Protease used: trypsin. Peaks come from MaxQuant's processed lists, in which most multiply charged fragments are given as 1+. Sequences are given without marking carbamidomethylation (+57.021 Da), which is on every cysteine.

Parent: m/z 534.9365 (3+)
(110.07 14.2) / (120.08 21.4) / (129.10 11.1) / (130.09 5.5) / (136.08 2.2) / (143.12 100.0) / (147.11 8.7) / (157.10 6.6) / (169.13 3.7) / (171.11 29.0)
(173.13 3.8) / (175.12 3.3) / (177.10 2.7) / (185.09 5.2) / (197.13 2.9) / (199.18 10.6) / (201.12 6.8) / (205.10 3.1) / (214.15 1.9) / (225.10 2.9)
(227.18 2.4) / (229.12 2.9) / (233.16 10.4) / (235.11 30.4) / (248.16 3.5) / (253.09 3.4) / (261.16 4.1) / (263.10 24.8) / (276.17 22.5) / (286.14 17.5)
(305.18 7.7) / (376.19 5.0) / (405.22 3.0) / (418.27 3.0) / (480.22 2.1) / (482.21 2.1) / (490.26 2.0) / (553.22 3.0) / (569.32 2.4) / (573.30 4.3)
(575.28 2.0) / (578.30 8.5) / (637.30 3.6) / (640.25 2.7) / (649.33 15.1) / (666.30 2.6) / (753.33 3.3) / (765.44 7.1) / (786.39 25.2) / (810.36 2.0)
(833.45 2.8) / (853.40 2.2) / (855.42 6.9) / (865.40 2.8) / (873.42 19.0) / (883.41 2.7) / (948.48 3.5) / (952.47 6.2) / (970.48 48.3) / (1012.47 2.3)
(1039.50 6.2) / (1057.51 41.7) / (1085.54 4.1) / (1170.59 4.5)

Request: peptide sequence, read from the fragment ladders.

For precursor m/z 534.9365 and charge 3+: neutral mass 1601.788 Da.

Reading from the C-terminal end, the y series starts at water plus a proton (19.018):
y1 147.11: +128.09 = K
y2 248.16: +101.05 = T
y3 305.18: +57.02 = G
y4 418.27: +113.09 = L/I
y5 578.30: +160.03 = C(+57.02)
y6 649.33: +71.03 = A
y7 786.39: +137.06 = H
y8 873.42: +87.03 = S
y9 970.48: +97.06 = P
y10 1057.51: +87.03 = S
y11 1170.59: +113.08 = L/I
Last y -> MH+ (whole peptide): 432.20 = unidentified residues

b series | from N-terminus | start H+ (1.007):
b2 171.11: +170.10 = possibly A + V, or G + L/I (order not shown)
b3 286.14: +115.03 = D

b 286.14 plus y 1170.59 differs from the neutral mass plus two protons by 147.07 = F

Putting the steps together: [170.10 Da]DFLSPSHACLGTK. This is not a full sequence. Leu and Ile weigh the same, so both are written L.

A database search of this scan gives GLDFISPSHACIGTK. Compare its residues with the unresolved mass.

The gap of 170.10 is GL, calculated 170.106.
Its calculated mass is 1601.787 Da, and the precursor gives 1601.788.

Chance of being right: 0.99
Labelled peaks: 147.11: y1+, 248.16: y2+, 305.18: y3+, 418.27: y4+, 578.30: y5+, 649.33: y6+, 786.39: y7+, 873.42: y8+, 970.48: y9+, 1057.51: y10+, 1170.59: y11+, 171.11: b2+, 286.14: b3+, 129.10: y1-H2O+, 130.09: y1-NH3+, 201.12: y4-NH3++, 855.42: y8-H2O+, 952.47: y9-H2O+, 1039.50: y10-H2O+, 143.12: a2+, 157.10: int. SP-CO, 185.09: int. SP, 225.10: int. SH, 229.12: int. LD, 233.16: int. FI-CO, 235.11: int. DF-CO, 261.16: int. FI, 263.10: int. DF, 376.19: int. LDF, 553.22: int. PSHAC, 666.30: int. PSHACI, 110.07: immonium H, 120.08: immonium F